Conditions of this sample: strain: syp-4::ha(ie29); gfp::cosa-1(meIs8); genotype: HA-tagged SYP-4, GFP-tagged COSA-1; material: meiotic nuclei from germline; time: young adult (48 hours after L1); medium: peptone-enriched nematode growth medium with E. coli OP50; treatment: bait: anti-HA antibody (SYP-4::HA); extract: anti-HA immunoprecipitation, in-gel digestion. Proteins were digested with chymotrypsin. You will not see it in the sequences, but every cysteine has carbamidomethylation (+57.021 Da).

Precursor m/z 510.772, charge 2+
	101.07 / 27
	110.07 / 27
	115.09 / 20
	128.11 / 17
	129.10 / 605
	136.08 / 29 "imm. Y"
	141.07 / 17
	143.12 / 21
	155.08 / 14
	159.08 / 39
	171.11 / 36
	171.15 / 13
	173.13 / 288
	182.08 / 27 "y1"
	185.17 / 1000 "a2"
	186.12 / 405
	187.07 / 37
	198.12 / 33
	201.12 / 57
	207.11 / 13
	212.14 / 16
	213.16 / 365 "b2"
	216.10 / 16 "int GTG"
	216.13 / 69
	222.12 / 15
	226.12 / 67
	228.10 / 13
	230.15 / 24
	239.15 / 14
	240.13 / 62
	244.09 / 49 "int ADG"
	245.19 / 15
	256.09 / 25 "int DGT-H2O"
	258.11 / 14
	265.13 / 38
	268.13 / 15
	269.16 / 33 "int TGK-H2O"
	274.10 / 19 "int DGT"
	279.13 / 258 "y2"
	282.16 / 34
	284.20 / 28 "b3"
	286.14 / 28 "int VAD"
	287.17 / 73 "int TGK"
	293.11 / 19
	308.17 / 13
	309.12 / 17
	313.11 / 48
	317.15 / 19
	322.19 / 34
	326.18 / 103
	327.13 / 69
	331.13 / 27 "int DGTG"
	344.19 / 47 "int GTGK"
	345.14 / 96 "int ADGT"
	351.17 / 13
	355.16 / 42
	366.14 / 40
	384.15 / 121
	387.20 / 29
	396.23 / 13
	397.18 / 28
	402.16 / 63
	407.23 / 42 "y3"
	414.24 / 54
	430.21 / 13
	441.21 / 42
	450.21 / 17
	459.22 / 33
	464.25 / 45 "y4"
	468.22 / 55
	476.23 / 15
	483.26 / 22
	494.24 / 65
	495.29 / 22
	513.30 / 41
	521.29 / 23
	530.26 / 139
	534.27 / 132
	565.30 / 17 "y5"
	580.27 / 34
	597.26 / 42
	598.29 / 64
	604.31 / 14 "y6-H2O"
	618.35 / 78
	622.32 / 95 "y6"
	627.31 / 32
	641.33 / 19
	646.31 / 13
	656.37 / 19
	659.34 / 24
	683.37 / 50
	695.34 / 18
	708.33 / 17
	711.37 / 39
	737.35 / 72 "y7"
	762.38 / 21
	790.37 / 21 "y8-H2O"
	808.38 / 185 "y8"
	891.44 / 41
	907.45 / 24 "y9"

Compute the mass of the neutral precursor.
First m/z − 1.00728, then × 2: 1019.529 Da.

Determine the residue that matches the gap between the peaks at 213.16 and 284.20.
Subtraction gives 71.04, which matches the residue mass of alanine (A) (71.04).

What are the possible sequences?
LVADGTGKPY
Probability: 0.99

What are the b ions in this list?
b2 and b3.

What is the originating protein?
Probable NADH dehydrogenase [ubiquinone] iron-sulfur protein 2, mitochondrial (gas-1, Q93873), residues 430 to 439 (shared; other genes: 1).

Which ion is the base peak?
That's a2 at m/z 185.17, in other words the first 2 residues (LV), charge 1+, minus CO.